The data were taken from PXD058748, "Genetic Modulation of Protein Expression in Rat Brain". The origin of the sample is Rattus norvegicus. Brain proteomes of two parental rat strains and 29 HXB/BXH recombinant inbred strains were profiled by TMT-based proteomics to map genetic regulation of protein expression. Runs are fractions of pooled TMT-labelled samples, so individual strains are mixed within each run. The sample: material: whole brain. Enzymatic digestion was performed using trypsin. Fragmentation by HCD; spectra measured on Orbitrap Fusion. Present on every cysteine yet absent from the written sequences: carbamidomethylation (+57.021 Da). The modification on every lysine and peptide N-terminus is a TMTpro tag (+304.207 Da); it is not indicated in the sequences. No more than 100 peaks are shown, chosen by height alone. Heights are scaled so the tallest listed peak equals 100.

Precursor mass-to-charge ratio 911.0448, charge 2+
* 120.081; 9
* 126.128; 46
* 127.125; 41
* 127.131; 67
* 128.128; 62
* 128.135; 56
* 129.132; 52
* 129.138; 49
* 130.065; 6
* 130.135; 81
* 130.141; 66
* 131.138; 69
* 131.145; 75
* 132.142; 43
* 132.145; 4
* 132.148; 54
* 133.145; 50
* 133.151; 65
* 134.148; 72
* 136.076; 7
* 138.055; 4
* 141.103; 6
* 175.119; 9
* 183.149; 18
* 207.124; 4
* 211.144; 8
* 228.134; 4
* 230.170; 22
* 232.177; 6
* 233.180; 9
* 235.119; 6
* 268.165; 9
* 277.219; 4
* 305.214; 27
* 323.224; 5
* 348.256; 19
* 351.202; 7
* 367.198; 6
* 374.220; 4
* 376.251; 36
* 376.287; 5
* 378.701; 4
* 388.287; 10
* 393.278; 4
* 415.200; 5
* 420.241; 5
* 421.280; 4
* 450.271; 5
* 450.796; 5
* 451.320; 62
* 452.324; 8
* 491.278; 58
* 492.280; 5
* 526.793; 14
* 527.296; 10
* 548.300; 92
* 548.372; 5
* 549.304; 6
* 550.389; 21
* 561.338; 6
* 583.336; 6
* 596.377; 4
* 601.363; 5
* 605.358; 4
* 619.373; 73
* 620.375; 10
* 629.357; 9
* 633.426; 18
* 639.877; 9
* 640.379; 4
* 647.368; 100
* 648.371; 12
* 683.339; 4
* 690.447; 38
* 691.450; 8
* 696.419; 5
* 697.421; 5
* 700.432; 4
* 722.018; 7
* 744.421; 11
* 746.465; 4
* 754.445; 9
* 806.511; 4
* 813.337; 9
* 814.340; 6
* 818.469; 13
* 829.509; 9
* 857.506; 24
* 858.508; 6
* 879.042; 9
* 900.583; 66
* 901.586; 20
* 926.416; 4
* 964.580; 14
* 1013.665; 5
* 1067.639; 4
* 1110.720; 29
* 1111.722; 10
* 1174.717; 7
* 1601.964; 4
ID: ADGVPLPIGM[Oxidation]VK
Confidence: very high
Competing matches: -
Precursor mass error: +1.3 ppm | Explained intensity: 87% | Cleavages seen: 10 of 11 | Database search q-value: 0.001 | Order taken from the database: P7-I8
Peak assignments:
451.320: y1 +K
550.389: y2 +V
697.421: y3 +M[Oxidation]
754.445: y4 +G
964.580: y6 +PI
1174.717: y8 +PL
376.251: b1 +A
491.278: b2 +D
548.300: b3 +G
647.368: b4 +V
744.421: b5 +P
857.506: b6 +L
1067.639: b8 +PI
633.426: y3-CH4SO
690.447: y4-CH4SO
900.583: y6-CH4SO
1013.665: y7-CH4SO
1110.720: y8-CH4SO
629.357: b4-H2O
348.256: a1
619.373: a4
829.509: a6
879.042: prec-CH4SO++
183.149: PL-CO internal
211.144: PL internal
268.165: PIG internal
415.200: PIGM[Oxidation] internal
421.280: PLPI internal
305.214: cleaved tag
126.128: tag reporter
127.125: tag reporter
127.131: tag reporter
128.128: tag reporter
128.135: tag reporter
129.132: tag reporter
129.138: tag reporter
130.135: tag reporter
130.141: tag reporter
131.138: tag reporter
131.145: tag reporter
132.142: tag reporter
132.145: tag reporter
132.148: tag reporter
133.145: tag reporter
133.151: tag reporter
134.148: tag reporter
452.324: y1 iso1
492.280: b2 iso1
549.304: b3 iso1
620.375: a4 iso1
648.371: b4 iso1
691.450: y4-CH4SO iso1
858.508: b6 iso1
901.586: y6-CH4SO iso1
1111.722: y8-CH4SO iso1